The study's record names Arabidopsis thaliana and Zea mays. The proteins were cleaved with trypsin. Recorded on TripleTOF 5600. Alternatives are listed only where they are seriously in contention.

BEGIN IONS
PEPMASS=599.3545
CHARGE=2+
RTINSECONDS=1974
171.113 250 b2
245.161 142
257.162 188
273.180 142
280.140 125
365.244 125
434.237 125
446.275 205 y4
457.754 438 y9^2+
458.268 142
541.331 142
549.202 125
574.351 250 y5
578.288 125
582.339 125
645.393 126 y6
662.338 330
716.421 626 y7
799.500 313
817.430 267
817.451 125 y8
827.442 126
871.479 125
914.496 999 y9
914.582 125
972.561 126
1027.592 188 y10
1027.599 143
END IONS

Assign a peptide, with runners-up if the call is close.
AVLPTAAQLSAR, 99%

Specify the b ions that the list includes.
b2.